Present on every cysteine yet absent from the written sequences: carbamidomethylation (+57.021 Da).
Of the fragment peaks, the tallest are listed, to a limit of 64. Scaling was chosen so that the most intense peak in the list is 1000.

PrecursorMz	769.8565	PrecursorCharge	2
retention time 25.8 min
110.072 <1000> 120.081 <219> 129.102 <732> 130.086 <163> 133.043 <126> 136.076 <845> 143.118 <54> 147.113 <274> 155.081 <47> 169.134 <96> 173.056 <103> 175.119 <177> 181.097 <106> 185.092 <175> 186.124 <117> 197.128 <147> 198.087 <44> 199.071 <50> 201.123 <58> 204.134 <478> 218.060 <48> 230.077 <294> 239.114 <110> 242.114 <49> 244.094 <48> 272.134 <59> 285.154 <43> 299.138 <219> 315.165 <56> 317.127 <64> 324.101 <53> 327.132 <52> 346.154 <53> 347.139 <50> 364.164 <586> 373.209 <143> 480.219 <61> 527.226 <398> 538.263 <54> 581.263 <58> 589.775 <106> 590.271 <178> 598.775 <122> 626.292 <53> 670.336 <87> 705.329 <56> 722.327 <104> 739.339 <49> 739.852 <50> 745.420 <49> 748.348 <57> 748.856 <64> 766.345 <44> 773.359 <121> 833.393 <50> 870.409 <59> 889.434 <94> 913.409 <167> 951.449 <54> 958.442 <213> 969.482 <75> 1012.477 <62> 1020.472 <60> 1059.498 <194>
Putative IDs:
- (carb)-EGIHTGQFVYCGK (secure)
Modified residues: carbamylation on the N-terminus
Mass error: +0.1 ppm
Intensity explained: 74%
Protein: Large ribosomal subunit protein uL2 (RPL8, P62917)
Position in protein: 80-92
Order taken from the database: G6-Q7
Peaks accounted for:
* 110.07 = imm H
* 120.08 = imm F
* 129.10 = y1-18
* 130.09 = y1-17
* 133.04 = imm C(cam)
* 136.08 = imm Y
* 147.11 = y1
* 173.06 = b1
* 186.12 = y2-18
* 204.13 = y2
* 218.06 = int(CG)
* 230.08 = b2
* 239.11 = int(HT)
* 315.17 = a3
* 324.10 = int(YC)
* 346.15 = y3-18
* 347.14 = y3-17
* 364.16 = y3
* 480.22 = b4
* 527.23 = y4
* 538.26 = int(QFVY)
* 581.26 = b5
* 589.78 = y10-18(2+)
* 590.27 = y10-17(2+)
* 598.78 = y10(2+)
* 626.29 = y5
* 766.35 = b7
* 773.36 = y6
* 913.41 = b8
* 958.44 = y8
* 1012.48 = b9
* 1059.50 = y9

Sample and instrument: Biological source: Homo sapiens. Recorded for this sample: material: lung tissue; clinical group: lung squamous cell carcinoma tumor; method: label-free LC-MS/MS, Q Exactive, basic reversed-phase fractionation; fraction: bRPLC fraction 01. Peptide fragmentation: HCD.